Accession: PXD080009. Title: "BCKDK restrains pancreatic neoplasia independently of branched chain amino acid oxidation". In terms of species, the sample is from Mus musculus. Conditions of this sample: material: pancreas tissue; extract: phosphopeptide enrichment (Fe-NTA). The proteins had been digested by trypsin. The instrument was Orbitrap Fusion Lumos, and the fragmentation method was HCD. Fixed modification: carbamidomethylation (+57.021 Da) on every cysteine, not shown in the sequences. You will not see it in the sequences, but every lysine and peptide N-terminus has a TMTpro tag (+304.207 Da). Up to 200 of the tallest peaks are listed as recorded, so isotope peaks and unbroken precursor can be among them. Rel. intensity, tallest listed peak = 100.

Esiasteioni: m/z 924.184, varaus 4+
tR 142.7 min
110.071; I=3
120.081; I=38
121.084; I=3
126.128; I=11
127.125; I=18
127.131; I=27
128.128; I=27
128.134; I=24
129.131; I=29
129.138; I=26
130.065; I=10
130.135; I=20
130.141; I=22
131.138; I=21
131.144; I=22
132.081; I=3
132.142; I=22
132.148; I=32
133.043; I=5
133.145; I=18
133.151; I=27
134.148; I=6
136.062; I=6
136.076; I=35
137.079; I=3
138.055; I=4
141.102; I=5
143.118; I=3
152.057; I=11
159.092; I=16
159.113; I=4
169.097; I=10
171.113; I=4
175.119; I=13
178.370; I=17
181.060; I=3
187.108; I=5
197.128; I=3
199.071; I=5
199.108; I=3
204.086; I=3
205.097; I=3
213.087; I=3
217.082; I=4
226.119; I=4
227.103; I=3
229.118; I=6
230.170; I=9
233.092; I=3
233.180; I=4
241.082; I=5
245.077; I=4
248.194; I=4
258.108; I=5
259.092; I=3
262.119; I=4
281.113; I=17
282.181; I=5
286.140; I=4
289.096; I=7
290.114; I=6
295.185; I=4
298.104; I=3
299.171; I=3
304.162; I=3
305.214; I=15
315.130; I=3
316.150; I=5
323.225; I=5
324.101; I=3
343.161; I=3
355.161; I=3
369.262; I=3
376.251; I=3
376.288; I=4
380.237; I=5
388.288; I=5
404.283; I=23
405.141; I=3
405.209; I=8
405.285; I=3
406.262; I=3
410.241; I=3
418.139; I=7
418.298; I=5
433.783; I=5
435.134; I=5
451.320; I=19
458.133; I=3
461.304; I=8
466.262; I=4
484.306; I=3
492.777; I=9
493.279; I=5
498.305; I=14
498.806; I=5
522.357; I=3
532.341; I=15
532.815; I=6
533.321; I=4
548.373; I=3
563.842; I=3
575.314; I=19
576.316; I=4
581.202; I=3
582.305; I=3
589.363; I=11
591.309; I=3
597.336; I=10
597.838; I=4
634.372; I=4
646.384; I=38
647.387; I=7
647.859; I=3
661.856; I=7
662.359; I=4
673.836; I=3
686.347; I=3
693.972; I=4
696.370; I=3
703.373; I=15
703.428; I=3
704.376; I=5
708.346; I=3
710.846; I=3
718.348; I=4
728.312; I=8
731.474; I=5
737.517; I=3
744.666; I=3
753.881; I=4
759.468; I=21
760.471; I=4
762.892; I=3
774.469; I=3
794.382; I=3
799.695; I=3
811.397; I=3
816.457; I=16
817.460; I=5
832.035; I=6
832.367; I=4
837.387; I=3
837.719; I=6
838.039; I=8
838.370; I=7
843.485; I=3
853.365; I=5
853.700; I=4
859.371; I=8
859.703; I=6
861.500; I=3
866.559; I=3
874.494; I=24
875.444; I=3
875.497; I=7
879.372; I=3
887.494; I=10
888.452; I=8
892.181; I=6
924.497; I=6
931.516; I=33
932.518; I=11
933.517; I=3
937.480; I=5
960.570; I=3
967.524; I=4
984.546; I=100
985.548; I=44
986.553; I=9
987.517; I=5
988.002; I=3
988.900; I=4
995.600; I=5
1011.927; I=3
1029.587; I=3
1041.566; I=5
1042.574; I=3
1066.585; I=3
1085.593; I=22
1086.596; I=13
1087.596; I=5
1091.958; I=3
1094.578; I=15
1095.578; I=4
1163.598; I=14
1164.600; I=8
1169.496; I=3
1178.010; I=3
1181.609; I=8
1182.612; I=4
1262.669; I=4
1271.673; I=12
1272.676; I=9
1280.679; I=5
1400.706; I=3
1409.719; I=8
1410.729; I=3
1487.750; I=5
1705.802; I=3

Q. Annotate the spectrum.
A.
175.119: y1 +R
304.162: y2 +E
405.209: y3 +T
575.314: y5 +GL
703.373: y6 +Q
816.457: y7 +L
887.494: y8 +A
984.546: y9 +P
492.777: y9++
1085.593: y10 +T
1271.673: y11 +W
1400.706: y12 +E
1487.750: y13 +S
404.283: b1 +V
461.304: b2 +G
532.341: b3 +A
589.363: b4 +G
646.384: b5 +G
759.468: b6 +L
874.494: b7 +D
931.516: b8 +G
1094.578: b9 +Y
1181.609: b10 +S
1280.679: b11 +V
1409.719: b12 +E
686.347: y6-NH3
967.524: y9-NH3
1163.598: b10-H2O
1262.669: b11-H2O
376.288: a1
731.474: a6
1066.585: a9
141.102: internal PA-CO
143.118: internal GL-CO
159.113: internal SV-CO
169.097: internal PA
171.113: internal GL
187.108: internal SV
199.071: internal SE-H2O
199.108: internal TP
217.082: internal SE
229.118: internal LD
258.108: internal QE
282.181: internal PAL
286.140: internal GLD
289.096: internal CQ
299.171: internal LQG
315.130: internal QEG
316.150: internal SVE
324.101: internal YC
343.161: internal GGLD
410.241: internal PALQ
418.139: internal CQE
581.202: internal EYCQ
133.043: C(cam) immonium
136.076: Y immonium
159.092: W immonium
305.214: intact tag
126.128: reporter ion
127.125: reporter ion
127.131: reporter ion
128.128: reporter ion
128.134: reporter ion
129.131: reporter ion
129.138: reporter ion
130.135: reporter ion
130.141: reporter ion
131.138: reporter ion
131.144: reporter ion
132.142: reporter ion
132.148: reporter ion
133.145: reporter ion
133.151: reporter ion
134.148: reporter ion
137.079: Y immonium M+1
405.285: b1 M+1
493.279: y9++ M+1
576.316: y5 M+1
647.387: b5 M+1
704.376: y6 M+1
760.471: b6 M+1
817.460: y7 M+1
875.497: b7 M+1
932.518: b8 M+1
933.517: b8 M+2
985.548: y9 M+1
986.553: y9 M+2
1086.596: y10 M+1
1087.596: y10 M+2
1095.578: b9 M+1
1164.600: b10-H2O M+1
1182.612: b10 M+1
1272.676: y11 M+1
1410.729: b12 M+1

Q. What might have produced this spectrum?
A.
1. VGAGGLDGYSVEYCQEGCSEWTPALQGLTER (confident)

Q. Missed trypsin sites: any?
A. No site was missed.

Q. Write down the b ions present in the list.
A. b1, b2, b3, b4, b5, b6, b7, b8, b9, b10, b11 and b12.

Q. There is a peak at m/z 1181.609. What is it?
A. The identity of the m/z 1181.609 peak is b10: the first 10 residues (VGAGGLDGYS), charge 1+.